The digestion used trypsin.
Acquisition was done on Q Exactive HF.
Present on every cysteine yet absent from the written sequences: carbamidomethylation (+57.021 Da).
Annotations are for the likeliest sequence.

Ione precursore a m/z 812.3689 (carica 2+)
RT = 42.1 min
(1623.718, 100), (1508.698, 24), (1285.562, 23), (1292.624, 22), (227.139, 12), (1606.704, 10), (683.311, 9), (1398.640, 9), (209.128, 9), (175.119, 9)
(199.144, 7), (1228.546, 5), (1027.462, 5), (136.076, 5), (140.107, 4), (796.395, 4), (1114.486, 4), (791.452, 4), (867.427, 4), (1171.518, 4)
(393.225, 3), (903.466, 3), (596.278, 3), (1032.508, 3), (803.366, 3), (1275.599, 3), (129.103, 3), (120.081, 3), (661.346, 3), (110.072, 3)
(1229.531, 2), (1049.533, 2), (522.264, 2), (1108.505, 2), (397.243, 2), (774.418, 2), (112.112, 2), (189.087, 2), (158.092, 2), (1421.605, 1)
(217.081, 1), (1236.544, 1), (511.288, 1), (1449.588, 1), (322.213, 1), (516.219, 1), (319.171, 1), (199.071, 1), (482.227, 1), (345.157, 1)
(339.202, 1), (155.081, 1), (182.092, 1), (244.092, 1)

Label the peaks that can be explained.
1623.718 precursor
1508.698 y_12
1292.624 y_10
175.119 y_1
791.452 y_6
393.225 y_3
903.466 y_7-NH3
1032.508 y_8-NH3
803.366 precursor-H2O++
1275.599 y_10-NH3
120.081 immonium F
661.346 y_5-NH3
1049.533 y_8
522.264 y_4
774.418 y_6-NH3
189.087 a_2
158.092 y_1-NH3
217.081 b_2
199.071 b_2-H2O

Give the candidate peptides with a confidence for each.
  DTDNEEEIREAFR (prob. 99%)

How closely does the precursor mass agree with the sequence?
The error is +3.7 ppm relative to the theoretical m/z of 812.3659.

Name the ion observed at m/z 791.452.
m/z 791.452 is y_6: the last 6 residues (IREAFR), charge 1+.

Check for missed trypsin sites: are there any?
It contains 1, located after R9.

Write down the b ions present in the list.
b2.